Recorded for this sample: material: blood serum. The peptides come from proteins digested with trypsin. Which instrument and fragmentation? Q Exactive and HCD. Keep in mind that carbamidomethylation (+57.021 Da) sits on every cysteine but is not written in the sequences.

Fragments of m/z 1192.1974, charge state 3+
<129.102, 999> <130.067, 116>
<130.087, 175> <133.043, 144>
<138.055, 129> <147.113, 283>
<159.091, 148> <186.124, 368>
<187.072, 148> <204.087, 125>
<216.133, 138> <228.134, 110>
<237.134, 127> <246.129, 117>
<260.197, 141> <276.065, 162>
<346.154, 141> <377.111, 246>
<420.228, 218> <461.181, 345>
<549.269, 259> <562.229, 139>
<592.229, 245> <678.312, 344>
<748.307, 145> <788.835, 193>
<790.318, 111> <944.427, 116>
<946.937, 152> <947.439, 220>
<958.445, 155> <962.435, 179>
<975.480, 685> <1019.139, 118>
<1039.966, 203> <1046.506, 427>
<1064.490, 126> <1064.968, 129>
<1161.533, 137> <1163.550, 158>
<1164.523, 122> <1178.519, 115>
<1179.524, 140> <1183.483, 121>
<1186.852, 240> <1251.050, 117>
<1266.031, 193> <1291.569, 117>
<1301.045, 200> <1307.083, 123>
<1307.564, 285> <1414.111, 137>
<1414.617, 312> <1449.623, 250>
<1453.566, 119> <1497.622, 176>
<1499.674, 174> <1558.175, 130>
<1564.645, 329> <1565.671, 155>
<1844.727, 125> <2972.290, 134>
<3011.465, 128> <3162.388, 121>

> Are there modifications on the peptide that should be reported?
No, none to report.

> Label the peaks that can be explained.
y_1 at 147.11, y_2 at 260.20, y_3 at 420.23, y_4 at 549.27, y_5 at 678.31, y_8 at 975.48, y_9 at 1046.51, y_10 at 1161.53, y_12 at 1449.62, y_13 at 1564.65, y_16++ at 946.94, y_18++ at 1039.97, y_23++ at 1307.08, b_2 at 186.12, b_3 at 346.15, b_4 at 461.18, b_5 at 562.23, b_6 at 748.31, b_8 at 962.44, y_1-H2O at 129.10, y_1-NH3 at 130.09, y_8-NH3 at 958.45, b_8-H2O at 944.43, internal AD at 187.07, internal SK at 216.13, internal IN at 228.13, internal CD at 276.07, internal CDT at 377.11, imm C(cam) at 133.04, imm W at 159.09, y_16++ M+1 at 947.44

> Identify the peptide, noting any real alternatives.
1) GKCDTWTINSFADGESKIDCQDAPTVEECIK (high)